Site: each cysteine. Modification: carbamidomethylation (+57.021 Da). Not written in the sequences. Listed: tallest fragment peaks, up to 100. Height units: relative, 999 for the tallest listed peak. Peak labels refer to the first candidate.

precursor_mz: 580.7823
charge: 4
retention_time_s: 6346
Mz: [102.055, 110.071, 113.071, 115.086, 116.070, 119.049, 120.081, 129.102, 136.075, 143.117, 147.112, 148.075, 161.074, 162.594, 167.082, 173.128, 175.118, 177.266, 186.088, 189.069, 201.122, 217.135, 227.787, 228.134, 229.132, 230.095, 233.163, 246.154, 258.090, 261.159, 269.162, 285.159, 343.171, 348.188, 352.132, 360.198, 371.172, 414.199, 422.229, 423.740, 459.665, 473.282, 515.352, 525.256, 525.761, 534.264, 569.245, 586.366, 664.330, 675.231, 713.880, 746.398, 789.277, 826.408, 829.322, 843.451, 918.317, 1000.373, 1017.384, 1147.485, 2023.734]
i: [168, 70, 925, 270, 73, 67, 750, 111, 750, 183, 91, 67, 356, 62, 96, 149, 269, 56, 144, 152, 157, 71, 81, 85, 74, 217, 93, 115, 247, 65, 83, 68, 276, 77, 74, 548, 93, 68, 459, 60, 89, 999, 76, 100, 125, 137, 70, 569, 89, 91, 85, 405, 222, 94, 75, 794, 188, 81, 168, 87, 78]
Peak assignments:
mz,ion
175.12,y1 +R
246.15,y2 +A
360.20,y3 +N
473.28,y4 +L
586.37,y5 +I
746.40,y6 +C
843.45,y7 +P
422.23,y7(2+)
189.07,b2 +GM
352.13,b3 +Y
675.23,b6 +GIE[Cation:Al]
789.28,b7 +N
918.32,b8 +E
1017.38,b9 +V
229.13,y2-17
343.17,y3-17
826.41,y7-17
1000.37,b9-17
161.07,a2
173.13,int LS-28
186.09,int NA
201.12,int LS
228.13,int LN
230.10,int PC-28
233.16,int FL-28
258.09,int PC
261.16,int FL
371.17,int LPC
102.06,imm(E)
120.08,imm(F)
136.08,imm(Y)
Assignment: GMYGIENEVFLSLPCILNAR with an aluminium ion in place of three protons (+23.958 Da); the site is not settled
Confidence: very likely, 90%
Protein match: L-lactate dehydrogenase B chain (LDHB, P07195) | Location: 280-299 | Taxon: Homo sapiens

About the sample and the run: The biological source of the sample is Homo sapiens. Recorded for this sample: strain: VCaP; material: prostate cancer cell line. Digest: trypsin. The fragmentation method was HCD, and the measurements were made on Q Exactive Plus.